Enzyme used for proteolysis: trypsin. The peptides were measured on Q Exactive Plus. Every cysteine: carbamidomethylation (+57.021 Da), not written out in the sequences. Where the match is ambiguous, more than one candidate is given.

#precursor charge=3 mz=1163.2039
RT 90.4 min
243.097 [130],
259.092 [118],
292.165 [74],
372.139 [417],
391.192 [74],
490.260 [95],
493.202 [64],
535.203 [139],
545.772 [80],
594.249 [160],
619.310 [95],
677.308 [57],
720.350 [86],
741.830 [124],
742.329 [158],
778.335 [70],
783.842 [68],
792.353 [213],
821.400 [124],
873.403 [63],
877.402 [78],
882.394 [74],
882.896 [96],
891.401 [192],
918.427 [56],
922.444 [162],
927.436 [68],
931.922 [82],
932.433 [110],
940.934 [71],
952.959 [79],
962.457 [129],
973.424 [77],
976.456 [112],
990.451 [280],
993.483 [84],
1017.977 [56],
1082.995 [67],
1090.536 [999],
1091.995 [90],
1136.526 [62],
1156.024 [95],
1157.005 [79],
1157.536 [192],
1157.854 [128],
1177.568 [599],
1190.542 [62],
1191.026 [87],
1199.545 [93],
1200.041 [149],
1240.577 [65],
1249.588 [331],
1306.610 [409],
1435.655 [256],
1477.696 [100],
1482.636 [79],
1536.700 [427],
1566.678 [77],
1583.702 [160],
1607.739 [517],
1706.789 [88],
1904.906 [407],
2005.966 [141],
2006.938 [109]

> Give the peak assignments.
391.192 [y3] | 490.260 [y4] | 619.310 [y5] | 720.350 [y6] | 821.400 [y7] | 922.444 [y8] | 993.483 [y9] | 1090.536 [y10] | 545.772 [y10++] | 1177.568 [y11] | 1306.610 [y12] | 1435.655 [y13] | 1536.700 [y14] | 1607.739 [y15] | 1706.789 [y16] | 1904.906 [y18] | 952.959 [y18++] | 2005.966 [y19] | 1136.526 [y21++] | 1249.588 [y23++] | 243.097 [b2] | 372.139 [b3] | 535.203 [b4] | 990.451 [b8] | 677.308 [b11++] | 1482.636 [b12] | 741.830 [b12++] | 1583.702 [b13] | 792.353 [b13++] | 940.934 [b16++] | 976.456 [b17++] | 1156.024 [b20++] | 1199.545 [b21++] | 1240.577 [y23-H2O++] | 973.424 [b8-NH3] | 1566.678 [b13-NH3] | 783.842 [b13-NH3++] | 882.394 [b15-H2O++] | 882.896 [b15-NH3++] | 931.922 [b16-H2O++] | 932.433 [b16-NH3++] | 1017.977 [b18-H2O++] | 1082.995 [b19-NH3++] | 1190.542 [b21-H2O++] | 1191.026 [b21-NH3++] | 962.457 [a8] | 1157.536 [parent-NH3+++] | 259.092 [EE internal] | 292.165 [YK internal] | 493.202 [PEHE internal] | 594.249 [PEHET internal] | 742.329 [b12++ isotope] | 1200.041 [b21++ isotope]

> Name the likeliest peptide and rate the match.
{"[Acetyl]-AEEYKNNVPEHETPTVATEESPATTTEVTDR": 0.99}